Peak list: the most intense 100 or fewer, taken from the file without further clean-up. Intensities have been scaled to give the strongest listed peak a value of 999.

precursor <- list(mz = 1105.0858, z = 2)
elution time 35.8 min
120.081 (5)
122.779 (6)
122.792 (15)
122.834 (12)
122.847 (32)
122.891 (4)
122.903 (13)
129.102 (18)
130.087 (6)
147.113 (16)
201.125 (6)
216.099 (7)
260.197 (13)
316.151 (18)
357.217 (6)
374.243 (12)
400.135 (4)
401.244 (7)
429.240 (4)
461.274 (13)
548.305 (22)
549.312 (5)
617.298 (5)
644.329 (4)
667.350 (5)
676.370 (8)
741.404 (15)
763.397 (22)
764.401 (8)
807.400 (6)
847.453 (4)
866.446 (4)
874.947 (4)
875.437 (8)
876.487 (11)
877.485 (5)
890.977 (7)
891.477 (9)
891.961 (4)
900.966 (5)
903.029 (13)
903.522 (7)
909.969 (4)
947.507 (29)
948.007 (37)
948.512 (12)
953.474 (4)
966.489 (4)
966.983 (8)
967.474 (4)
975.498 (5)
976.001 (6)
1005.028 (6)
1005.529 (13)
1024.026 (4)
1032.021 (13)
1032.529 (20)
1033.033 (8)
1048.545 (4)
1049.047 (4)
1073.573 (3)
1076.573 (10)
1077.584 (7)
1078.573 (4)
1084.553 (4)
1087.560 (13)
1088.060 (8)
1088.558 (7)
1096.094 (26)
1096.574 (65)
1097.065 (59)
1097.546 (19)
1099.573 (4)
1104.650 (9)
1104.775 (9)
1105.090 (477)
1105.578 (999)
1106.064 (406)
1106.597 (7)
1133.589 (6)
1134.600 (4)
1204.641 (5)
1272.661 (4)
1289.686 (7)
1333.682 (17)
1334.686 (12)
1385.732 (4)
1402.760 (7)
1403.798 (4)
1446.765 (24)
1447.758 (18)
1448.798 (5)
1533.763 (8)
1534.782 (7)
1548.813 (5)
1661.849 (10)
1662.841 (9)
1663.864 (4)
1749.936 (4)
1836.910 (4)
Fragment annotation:
129.102: y1-18
130.087: y1-17
147.113: y1
201.125: b2
216.099: int SQ
260.197: y2
316.151: b3
357.217: y3-17
374.243: y3
401.244: a4
429.240: b4
461.274: y4
548.305: y5
549.312: y5 isotope
644.329: b6
667.350: b11^2+
676.370: y6
763.397: y7
764.401: y7 isotope
807.400: b7
847.453: y14^2+
866.446: b15-17^2+
874.947: b15^2+
876.487: y8
877.485: y8 isotope
890.977: y15^2+
891.477: y15^2+ isotope
909.969: b16-17^2+
947.507: y16^2+
948.007: y16^2+ isotope
948.512: y16^2+ 2nd isotope
966.489: b17-18^2+
966.983: b17-17^2+
975.498: b17^2+
976.001: b17^2+ isotope
1005.028: y17^2+
1005.529: y9
1032.021: b18^2+
1032.529: b18^2+ isotope
1033.033: b18^2+ 2nd isotope
1048.545: y18^2+
1049.047: y18^2+ isotope
1076.573: b9
1077.584: b9 isotope
1096.094: precursor-18^2+
1096.574: precursor-17^2+
1105.090: precursor^2+
1133.589: y10
1134.600: y10 isotope
1204.641: b10
1272.661: y11-17
1289.686: y11
1333.682: b11
1334.686: b11 isotope
1385.732: y12-17
1402.760: y12
1446.765: b12
1447.758: b12 isotope
1548.813: y13-17
1661.849: b14
1662.841: b14 isotope
Top hit: LSDISQYLRQELSQSSNIK (0.99)
Mods: none
Formula: C94H157N27O34
Matched intensity: 39%
Backbone bonds with an ion: 18 of 18
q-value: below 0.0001

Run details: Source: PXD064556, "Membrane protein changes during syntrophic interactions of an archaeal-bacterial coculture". Species listed for the study: Nitratidesulfovibrio vulgaris str. Hildenborough and Methanococcus maripaludis S2. Sample conditions: treatment: monoculture; material: whole cells; medium: CCMA medium, anaerobic, 37 °C; time: stationary phase. Digestion protease: trypsin. Instrument: Orbitrap Exploris 480, HCD.